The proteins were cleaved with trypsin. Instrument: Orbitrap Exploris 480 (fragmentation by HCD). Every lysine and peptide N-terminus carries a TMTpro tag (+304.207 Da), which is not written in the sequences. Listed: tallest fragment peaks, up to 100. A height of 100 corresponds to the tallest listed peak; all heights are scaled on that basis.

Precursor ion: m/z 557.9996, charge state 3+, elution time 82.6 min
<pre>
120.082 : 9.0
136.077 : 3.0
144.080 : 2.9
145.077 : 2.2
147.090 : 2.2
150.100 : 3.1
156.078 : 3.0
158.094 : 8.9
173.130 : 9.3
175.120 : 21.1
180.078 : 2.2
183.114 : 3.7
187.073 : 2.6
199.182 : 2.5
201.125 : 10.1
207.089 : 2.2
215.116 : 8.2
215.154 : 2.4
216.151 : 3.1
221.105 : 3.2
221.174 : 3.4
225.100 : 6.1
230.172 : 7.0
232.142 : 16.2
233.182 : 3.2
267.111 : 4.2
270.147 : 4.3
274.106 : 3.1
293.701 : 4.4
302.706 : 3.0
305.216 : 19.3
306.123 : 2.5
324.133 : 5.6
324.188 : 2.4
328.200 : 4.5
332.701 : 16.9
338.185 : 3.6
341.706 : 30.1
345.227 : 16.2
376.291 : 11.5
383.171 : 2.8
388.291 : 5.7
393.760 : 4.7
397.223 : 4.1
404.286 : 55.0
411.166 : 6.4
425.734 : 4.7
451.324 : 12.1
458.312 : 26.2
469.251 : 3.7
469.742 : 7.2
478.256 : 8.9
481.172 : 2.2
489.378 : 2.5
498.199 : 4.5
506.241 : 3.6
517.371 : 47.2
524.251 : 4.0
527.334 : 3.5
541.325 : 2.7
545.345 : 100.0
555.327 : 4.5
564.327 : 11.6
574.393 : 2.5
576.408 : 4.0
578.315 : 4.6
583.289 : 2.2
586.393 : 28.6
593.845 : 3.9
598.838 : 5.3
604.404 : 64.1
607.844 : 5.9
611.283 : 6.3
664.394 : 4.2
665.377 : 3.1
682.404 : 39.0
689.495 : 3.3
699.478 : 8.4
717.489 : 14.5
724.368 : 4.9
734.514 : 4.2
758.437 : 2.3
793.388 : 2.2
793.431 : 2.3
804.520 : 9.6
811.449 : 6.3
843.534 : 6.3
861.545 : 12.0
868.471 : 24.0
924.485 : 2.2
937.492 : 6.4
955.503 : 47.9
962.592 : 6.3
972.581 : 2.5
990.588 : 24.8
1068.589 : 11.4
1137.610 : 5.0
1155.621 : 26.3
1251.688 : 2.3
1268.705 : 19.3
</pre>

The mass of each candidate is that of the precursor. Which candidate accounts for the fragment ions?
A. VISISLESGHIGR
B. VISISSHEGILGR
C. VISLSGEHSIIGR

Option C.

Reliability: almost certain, 99%
Fragment ions:
ion	m/z
y1-NH3	158.094
int(IS-CO)	173.130
y1	175.120
int(IS-H2O)	183.114
int(GE)	187.073
int(IS)	201.125
int(HS-H2O)	207.089
y2-NH3	215.116
int(HS)	225.100
y2	232.142
int(EH)	267.111
int(SGE)	274.106
intact tag	305.216
int(GEH-H2O)	306.123
int(GEH)	324.133
y3-NH3	328.200
y6-H2O^2	332.701
int(HSI)	338.185
y6^2	341.706
y3	345.227
a1	376.291
y7-H2O^2	397.223
b1	404.286
int(SGEH)	411.166
y8-H2O^2	425.734
y4	458.312
y9-H2O^2	469.251
y9-NH3^2	469.742
y9^2	478.256
a2	489.378
b2	517.371
y5-H2O	527.334
y5	545.345
b8-H2O^2	555.327
b8^2	564.327
a3	576.408
y11^2	578.315
b3-H2O	586.393
b9-H2O^2	598.838
b3	604.404
b9^2	607.844
y6-H2O	664.394
y6-NH3	665.377
y6	682.404
a4	689.495
b4-H2O	699.478
b4	717.489
y7-H2O	793.431
b5	804.520
y7	811.449
b6-H2O	843.534
b6	861.545
y8	868.471
y9-H2O	937.492
y9	955.503
a7	962.592
b7-H2O	972.581
b7	990.588
y10	1068.589
y11-H2O	1137.610
y11	1155.621
y12-NH3	1251.688
y12	1268.705